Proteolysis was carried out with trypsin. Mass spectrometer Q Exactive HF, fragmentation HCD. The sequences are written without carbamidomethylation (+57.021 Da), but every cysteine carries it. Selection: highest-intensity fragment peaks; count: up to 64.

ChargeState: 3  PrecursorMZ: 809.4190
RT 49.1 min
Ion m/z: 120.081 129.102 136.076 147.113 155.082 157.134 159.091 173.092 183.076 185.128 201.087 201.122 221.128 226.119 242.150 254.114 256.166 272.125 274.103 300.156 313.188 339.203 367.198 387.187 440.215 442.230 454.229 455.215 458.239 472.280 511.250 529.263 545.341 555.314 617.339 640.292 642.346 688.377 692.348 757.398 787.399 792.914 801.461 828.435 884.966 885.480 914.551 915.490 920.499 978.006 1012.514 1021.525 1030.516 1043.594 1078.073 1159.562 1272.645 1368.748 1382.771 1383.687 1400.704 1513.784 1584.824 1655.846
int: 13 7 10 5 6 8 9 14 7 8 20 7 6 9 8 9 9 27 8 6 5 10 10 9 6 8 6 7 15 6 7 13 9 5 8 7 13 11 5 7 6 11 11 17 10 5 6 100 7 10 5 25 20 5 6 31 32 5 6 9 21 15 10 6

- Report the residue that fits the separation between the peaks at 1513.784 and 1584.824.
  They sit 71.040 apart, and that matches alanine (A) (residue mass 71.037).

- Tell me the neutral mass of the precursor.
  2425.235 Da [(m/z − 1.00728) × 3].

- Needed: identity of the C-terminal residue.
  That is lysine (K).

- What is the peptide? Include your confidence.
  EAALSDALAALQIEDPSADELRK (99%)

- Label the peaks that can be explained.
  129.102 y1-H2O
147.113 y1
157.134 int AL-CO
173.092 a2
183.076 b2-H2O
185.128 int AL
201.087 b2
201.122 int LS
242.150 int LQ
254.114 b3-H2O
256.166 int AAL
272.125 b3
274.103 int SDA
300.156 int DAL
313.188 int ALQ
367.198 b4-H2O
387.187 int ALSD
454.229 b5-H2O
455.215 int IEDP
545.341 y4
640.292 b7-H2O
692.348 y12-NH3 2+
757.398 y13 2+
792.914 y14 2+
828.435 y15 2+
915.490 y8
920.499 y17 2+
978.006 y18 2+
1012.514 y9-H2O
1021.525 y19 2+
1030.516 y9
1078.073 y20 2+
1159.562 y10
1272.645 y11
1383.687 y12-NH3
1400.704 y12
1513.784 y13
1584.824 y14

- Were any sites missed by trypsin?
  It contains 1, located after R22.